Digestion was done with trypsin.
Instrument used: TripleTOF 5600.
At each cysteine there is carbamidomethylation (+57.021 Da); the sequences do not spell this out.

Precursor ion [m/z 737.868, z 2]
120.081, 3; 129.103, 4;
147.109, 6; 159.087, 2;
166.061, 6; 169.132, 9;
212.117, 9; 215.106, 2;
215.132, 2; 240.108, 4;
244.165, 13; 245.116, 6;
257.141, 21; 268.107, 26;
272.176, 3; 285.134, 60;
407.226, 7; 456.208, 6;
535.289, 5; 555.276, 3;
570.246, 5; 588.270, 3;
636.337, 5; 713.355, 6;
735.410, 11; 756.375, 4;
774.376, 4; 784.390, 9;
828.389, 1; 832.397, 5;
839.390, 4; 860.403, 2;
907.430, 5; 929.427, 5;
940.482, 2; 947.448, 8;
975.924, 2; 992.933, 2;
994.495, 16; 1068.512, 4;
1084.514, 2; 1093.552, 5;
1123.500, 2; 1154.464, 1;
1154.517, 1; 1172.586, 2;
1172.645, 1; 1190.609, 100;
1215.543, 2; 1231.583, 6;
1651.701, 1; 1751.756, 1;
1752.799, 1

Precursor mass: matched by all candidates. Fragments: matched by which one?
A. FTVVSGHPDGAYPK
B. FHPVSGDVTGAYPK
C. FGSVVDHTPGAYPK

The peptide is FHPVSGDVTGAYPK (B).

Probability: 0.99
Ions assigned: 120.081 (imm F), 129.103 (y1-18), 244.165 (y2), 257.141 (a2), 285.134 (b2), 407.226 (y3), 456.208 (internal-PVSGD), 535.289 (y5), 555.276 (internal-PVSGDV), 636.337 (y6), 735.410 (y7), 839.390 (b8), 994.495 (y10), 1068.512 (b11), 1093.552 (y11), 1172.586 (y12-18), 1190.609 (y12), 1231.583 (b12)